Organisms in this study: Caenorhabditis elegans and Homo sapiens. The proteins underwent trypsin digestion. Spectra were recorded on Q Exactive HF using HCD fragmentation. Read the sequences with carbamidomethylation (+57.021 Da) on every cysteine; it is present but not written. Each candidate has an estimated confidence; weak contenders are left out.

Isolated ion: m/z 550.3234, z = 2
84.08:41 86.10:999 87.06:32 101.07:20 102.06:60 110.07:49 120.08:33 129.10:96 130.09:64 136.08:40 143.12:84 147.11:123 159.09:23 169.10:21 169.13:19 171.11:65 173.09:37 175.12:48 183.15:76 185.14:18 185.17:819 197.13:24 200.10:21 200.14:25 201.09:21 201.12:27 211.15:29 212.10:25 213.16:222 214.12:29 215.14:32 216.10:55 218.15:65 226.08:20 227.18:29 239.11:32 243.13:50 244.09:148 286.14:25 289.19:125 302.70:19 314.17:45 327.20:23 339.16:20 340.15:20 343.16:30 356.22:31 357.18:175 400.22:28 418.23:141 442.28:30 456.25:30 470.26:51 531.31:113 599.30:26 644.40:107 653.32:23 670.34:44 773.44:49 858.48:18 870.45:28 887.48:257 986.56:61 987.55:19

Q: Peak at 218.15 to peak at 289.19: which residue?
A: For a gap of 71.04, the match is alanine (A), with residue mass 71.04.

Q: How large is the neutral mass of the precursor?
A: The expression (m/z − 1.00728) × 2 evaluates to 1098.632 Da.

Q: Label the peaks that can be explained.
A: 86.10 imm. L/I, 185.17 a2, 887.48 y8, 213.16 b2, 357.18 internal NEL, 244.09 internal NE, 418.23 y4, 289.19 y3, 147.11 y1, 531.31 y5, 644.40 y6, 129.10 y1-H2O, 218.15 y2, 130.09 y1-NH3, 102.06 imm. E, 216.10 internal NE-CO, 470.26 internal NELL, 243.13 internal EL, 773.44 y7, 314.17 internal LEA, 84.08 imm. K-NH3, 173.09 internal EA-CO, 87.06 imm. N, 215.14 internal EL-CO, 356.22 internal ELL, 456.25 b4, 343.16 internal VNE, 227.18 internal LL, 214.12 internal VN, 870.45 y8-NH3, 400.22 y4-H2O, 201.12 y2-NH3, 200.14 y2-H2O, 327.20 b3, 201.09 internal EA, 226.08 internal NE-H2O, 339.16 internal NEL-H2O

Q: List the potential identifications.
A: {"IVNELLEAAK": "99%"}

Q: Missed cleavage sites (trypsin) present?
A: Zero.

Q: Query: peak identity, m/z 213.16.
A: m/z 213.16 = b2; the first 2 residues (IV), charge 1+.

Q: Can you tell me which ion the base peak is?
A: m/z 86.10 is identified as imm. L/I, representing the immonium ion of leucine or isoleucine.

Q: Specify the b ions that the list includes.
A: b2, b3 and b4.